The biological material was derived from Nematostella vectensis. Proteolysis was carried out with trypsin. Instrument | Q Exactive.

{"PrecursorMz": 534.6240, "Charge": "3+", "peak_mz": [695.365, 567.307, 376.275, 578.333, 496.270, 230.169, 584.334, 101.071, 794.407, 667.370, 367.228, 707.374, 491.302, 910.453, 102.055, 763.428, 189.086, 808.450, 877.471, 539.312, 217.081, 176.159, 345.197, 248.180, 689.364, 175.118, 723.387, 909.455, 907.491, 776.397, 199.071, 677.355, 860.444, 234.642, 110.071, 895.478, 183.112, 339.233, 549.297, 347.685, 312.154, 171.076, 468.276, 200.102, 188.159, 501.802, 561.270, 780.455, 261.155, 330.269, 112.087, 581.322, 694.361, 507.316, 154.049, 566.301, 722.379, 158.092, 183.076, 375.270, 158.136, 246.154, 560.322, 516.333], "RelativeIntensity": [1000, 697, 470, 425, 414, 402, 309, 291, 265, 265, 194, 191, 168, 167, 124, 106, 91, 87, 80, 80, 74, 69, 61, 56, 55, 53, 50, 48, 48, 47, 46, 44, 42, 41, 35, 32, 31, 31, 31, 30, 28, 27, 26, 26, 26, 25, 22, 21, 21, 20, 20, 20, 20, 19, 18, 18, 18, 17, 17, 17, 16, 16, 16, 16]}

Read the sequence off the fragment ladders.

Precursor m/z = 534.6240, charge = 3+, neutral mass = 1600.850 Da.

y ladder as read from the C-terminus, with water plus a proton (19.018) as the base:
y1 376.275: +357.257 = K(+229.16)
y2 491.302: +115.027 = D
y3 578.333: +87.031 = S
y4 707.374: +129.041 = E
y5 794.407: +87.033 = S
y6 907.491: +113.084 = L/I
Delta (MH+ - last y): 694.37 = a gap, left open

The b-ion series, read from the N-terminus, with a start of 1.007 (one proton):
b1 367.228: +366.221 = H with the terminal +229.16
b2 496.270: +129.042 = E
b3 567.307: +71.037 = A
b4 695.365: +128.058 = Q
b5 808.450: +113.085 = L/I
b6 895.478: +87.028 = S

With a calculated mass of 1600.846 Da, (tmt)-HEAQLSESDK(tmt) is the matched peptide. The mass differences alone cannot distinguish L from I.

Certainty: 0.99
Fragment ions: 101.071 -> immonium Q, 102.055 -> immonium E, 110.071 -> immonium H, 189.086 -> internal-SE-CO, 199.071 -> internal-SE-H2O, 200.102 -> internal-AQ, 217.081 -> internal-SE, 230.169 -> tag ion, 246.154 -> y2 2+, 339.233 -> a1, 367.228 -> b1, 376.275 -> y1, 468.276 -> a2, 491.302 -> y2, 496.270 -> b2, 539.312 -> a3, 549.297 -> b3-H2O, 560.322 -> y3-H2O, 567.307 -> b3, 578.333 -> y3, 667.370 -> a4, 677.355 -> b4-H2O, 689.364 -> y4-H2O, 695.365 -> b4, 707.374 -> y4, 776.397 -> y5-H2O, 780.455 -> a5, 794.407 -> y5, 808.450 -> b5, 877.471 -> b6-H2O, 895.478 -> b6, 907.491 -> y6